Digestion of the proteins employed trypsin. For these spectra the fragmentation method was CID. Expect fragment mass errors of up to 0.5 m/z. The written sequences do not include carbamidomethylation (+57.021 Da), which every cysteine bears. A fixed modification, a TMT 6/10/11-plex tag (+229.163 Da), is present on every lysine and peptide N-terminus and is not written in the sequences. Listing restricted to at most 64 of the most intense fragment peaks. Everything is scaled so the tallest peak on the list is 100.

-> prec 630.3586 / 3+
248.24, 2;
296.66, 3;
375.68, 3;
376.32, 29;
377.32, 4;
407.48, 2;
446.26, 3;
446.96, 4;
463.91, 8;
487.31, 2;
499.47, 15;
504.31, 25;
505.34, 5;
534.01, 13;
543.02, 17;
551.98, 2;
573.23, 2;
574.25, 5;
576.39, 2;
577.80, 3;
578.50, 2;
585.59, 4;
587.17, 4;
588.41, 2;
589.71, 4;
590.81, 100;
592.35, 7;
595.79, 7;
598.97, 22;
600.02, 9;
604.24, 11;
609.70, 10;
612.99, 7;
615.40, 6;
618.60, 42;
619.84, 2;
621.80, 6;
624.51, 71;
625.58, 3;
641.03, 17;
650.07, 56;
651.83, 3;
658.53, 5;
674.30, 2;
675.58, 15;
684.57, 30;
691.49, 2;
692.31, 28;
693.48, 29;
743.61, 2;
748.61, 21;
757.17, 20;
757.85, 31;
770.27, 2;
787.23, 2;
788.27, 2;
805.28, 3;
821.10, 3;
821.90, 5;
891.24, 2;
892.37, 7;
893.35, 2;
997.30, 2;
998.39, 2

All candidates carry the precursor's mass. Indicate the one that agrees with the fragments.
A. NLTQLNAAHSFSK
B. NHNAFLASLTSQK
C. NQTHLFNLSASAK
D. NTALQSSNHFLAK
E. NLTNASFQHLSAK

B, that is, NHNAFLASLTSQK.

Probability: 99%
What each peak is: 376.32 y1; 377.32 y1 13C; 446.96 y6 2+; 463.91 b6 2+; 499.47 b7 2+; 504.31 y2; 505.34 y2 13C; 534.01 b8-H2O 2+; 543.02 b8 2+; 573.23 y3-H2O; 574.25 y3-NH3; 590.81 b9-H2O 2+ or b9-NH3 2+; 624.51 parent-H2O 3+; 641.03 b10-H2O 2+; 650.07 b10 2+; 684.57 b11-H2O 2+; 692.31 y4; 693.48 b11 2+; 748.61 b12-H2O 2+; 757.85 b12 2+; 892.37 y6; 893.35 y6 13C